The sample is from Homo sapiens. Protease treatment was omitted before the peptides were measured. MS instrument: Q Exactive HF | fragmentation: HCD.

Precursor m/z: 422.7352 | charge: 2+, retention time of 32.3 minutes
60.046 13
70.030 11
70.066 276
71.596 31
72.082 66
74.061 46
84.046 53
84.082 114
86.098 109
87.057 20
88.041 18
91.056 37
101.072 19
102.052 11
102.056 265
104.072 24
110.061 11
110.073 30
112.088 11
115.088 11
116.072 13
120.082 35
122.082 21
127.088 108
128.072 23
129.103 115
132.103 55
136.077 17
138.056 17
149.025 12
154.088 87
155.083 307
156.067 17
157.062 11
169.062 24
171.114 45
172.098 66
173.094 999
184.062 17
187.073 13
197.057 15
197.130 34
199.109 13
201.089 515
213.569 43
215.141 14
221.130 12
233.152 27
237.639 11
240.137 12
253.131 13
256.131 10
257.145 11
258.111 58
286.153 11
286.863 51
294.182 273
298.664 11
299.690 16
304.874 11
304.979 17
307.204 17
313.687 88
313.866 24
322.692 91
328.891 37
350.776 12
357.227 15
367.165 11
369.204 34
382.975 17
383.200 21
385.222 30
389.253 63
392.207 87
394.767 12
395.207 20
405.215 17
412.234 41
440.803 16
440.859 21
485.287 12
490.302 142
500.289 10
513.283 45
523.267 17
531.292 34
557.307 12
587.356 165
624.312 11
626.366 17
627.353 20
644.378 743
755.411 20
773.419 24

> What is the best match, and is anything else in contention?
AEGPTRTL
ID confidence: 99%

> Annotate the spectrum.
70.066: Imm-P, 74.061: Imm-T, 84.046: Imm-E-H2O, 86.098: Imm-L/I, 102.056: Imm-E, 112.088: Imm-R-NH3, 127.088: internal GP-CO, 132.103: y1, 155.083: internal GP, 169.062: internal EG-H2O, 171.114: internal PT-CO, 173.094: a2, 187.073: internal EG, 199.109: internal PT, 201.089: b2, 215.141: y2-H2O, 233.152: y2, 256.131: internal GPT, 258.111: b3, 294.182: y5++, 313.687: y6-H2O++, 322.692: y6++, 389.253: y3, 412.234: internal GPTR, 490.302: y4, 587.356: y5, 626.366: y6-H2O, 627.353: y6-NH3, 644.378: y6, 755.411: y7-H2O, 773.419: y7

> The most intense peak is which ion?
Peak at m/z 173.094, assigned a2: the first 2 residues (AE), charge 1+, minus CO.